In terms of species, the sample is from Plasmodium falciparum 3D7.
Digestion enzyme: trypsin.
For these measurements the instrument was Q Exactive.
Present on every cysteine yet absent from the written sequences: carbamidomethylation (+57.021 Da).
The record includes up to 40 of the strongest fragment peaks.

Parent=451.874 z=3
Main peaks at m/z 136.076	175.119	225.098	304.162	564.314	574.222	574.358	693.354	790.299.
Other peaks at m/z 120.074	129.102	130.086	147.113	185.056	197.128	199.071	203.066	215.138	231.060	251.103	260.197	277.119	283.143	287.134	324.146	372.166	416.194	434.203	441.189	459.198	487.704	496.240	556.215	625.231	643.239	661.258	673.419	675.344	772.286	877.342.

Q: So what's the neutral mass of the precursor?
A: 1352.600 Da = 3 × (m/z − 1.00728).

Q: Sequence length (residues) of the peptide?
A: 11 residues long.

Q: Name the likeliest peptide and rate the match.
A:
  HSFSN[+0.9840]SEIFER, 99%

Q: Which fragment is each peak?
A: 564.314 y4, 175.119 y1, 225.098 b2, 304.162 y2, 790.299 b7, 574.222 b5, 693.354 y5, 772.286 b7-18, 434.203 y3-17, 441.189 b4-18, 372.166 b3, 185.056 SN[+0.9840]-18 internal, 203.066 SN[+0.9840] internal, 459.198 b4, 675.344 y5-18, 556.215 b5-18, 287.134 y2-17, 277.119 FE internal, 661.258 b6

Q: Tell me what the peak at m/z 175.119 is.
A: The signal at m/z 175.119 corresponds to y1, namely the last residue (R), charge 1+.

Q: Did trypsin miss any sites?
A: Zero missed sites.

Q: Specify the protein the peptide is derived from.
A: Merozoite surface protein P38 (PFS38, Q8I423), residues 311 to 321.

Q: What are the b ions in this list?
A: b2, b3, b4, b5, b6 and b7.